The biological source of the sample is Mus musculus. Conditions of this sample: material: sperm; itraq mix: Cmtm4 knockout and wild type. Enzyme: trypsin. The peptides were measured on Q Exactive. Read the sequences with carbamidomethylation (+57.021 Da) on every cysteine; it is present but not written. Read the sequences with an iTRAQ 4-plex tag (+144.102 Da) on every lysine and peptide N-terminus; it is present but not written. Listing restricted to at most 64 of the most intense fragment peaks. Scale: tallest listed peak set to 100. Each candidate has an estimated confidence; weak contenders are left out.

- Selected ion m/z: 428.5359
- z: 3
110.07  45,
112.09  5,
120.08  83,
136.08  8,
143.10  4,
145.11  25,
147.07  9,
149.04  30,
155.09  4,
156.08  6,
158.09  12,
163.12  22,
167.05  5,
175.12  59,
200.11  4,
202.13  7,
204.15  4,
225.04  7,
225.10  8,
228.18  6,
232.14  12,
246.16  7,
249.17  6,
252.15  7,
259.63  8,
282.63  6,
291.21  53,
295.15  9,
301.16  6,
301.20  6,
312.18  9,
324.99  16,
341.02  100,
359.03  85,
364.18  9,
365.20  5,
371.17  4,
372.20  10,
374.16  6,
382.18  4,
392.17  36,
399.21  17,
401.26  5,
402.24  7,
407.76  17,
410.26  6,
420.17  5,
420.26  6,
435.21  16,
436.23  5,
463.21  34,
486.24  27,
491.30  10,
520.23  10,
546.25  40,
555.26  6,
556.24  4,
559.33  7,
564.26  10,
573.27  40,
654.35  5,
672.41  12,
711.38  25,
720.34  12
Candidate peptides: {"SCATFSSSHR": "99%"}
PTMs: only the fixed ones
Precursor mass error: +1.0 ppm
Backbone bonds with an ion: 9 of 9
Organism: Mus musculus
Neutral mass: 1282.586 Da
Labelled peaks: imm F 120.08 | y1 175.12 | imm H 110.07 | y5 573.27 | b4-H2O 546.25 | b2 392.17 | b3 463.21 | y4 486.24 | cleaved tag 145.11 | y3 399.21 | a3 435.21 | y6 720.34 | b1 232.14 | y1-NH3 158.09 | b4 564.26 | y2 312.18 | a2 364.18 | y2-NH3 295.15 | internal-SH 225.10 | b2-H2O 374.16 | y5-H2O 555.26 | imm R-NH3 112.09 | y3^2 200.11 | y5-NH3 556.24 | y3-NH3 382.18 | a1 204.15